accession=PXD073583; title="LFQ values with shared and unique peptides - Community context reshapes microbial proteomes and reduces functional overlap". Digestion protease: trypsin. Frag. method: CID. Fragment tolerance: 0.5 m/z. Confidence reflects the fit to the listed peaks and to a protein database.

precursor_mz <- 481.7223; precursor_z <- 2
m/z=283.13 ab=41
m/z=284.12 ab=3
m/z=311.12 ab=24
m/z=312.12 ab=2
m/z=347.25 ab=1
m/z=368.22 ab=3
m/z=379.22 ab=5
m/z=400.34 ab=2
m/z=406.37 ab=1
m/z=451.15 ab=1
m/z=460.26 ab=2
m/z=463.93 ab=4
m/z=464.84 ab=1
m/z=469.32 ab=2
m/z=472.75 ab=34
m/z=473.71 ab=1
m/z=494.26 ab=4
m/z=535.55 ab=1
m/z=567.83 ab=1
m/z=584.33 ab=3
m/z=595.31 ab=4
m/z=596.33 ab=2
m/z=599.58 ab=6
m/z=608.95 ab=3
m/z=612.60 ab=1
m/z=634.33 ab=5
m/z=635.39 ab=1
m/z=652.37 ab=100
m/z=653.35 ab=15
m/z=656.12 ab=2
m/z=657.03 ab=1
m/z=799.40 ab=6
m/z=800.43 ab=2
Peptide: YFGTDGFR
Match probability: 99%
Precursor mass error: +0.7 ppm
Share of listed intensity explained: 87%
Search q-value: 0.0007
Observed mass: 961.430 Da
Fragment assignments: a2 = 283.13, b2 = 311.12, b3 = 368.22, y3 = 379.22, parent-H2O^2 = 472.75, y4 = 494.26, b5 = 584.33, y5 = 595.31, y5 M+1 = 596.33, y6-H2O = 634.33, y6 = 652.37, y6 M+1 = 653.35, y7 = 799.40, y7 M+1 = 800.43